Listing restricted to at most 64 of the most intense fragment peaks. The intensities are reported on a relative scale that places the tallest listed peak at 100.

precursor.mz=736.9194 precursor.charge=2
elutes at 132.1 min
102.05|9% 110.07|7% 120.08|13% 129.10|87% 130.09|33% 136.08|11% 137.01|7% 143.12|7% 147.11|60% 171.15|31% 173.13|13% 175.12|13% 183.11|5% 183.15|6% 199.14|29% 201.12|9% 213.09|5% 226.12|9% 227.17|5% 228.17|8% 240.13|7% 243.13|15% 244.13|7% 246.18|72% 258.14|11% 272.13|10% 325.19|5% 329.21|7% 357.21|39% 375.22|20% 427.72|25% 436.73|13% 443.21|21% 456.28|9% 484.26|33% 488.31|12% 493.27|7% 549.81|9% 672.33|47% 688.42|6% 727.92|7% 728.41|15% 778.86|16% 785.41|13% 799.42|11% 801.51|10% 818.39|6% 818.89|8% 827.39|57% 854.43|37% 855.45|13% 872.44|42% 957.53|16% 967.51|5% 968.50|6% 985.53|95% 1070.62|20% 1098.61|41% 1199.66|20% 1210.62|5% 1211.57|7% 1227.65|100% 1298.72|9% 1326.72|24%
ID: RDLATDLSLIEVK
How sure: 0.99
Modifications: none | Calculated monoisotopic mass: 1471.8246 Da | Mass error: -0.2 ppm | Share of listed intensity explained: 75% | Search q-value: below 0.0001 | Observed mass: 1471.824 Da | Stretches of unproven order: R1-D2, L3-D6
Annotated peaks: 1227.65 b11; 985.53 b9; 129.10 y1-18; 246.18 y2; 147.11 y1; 672.33 b6; 872.44 b8; 1098.61 b10; 357.21 y3-18; 854.43 b8-18; 484.26 b9-18(2+); 130.09 y1-17; 427.72 b8-18(2+); 1326.72 b12; 375.22 y3; 1070.62 a10; 1199.66 a11; 957.53 a9; 728.41 p-17(2+); 243.13 int(IE); 173.13 int(LS-28); 785.41 b7; 436.73 b8(2+); 488.31 y4; 272.13 b2; 549.81 b10(2+); 1298.72 y12-18; 102.05 imm(E); 201.12 int(LS); 228.17 y2-18; 493.27 b9(2+); 727.92 p-18(2+); 968.50 b9-17; 688.42 y6; 1210.62 b11-17; 227.17 int(LI); 967.51 b9-18; 183.11 int(LS-18)

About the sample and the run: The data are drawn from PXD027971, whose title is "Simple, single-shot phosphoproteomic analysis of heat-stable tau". Species in the dataset: Macaca mulatta and Rattus norvegicus. Experimental condition: material: dorsolateral prefrontal cortex; time: 25.3 years of age; age group: aged; extract: heat-stable fraction, total lysate (unenriched). Protein digestion was performed with trypsin. What were the spectra measured on? Q Exactive.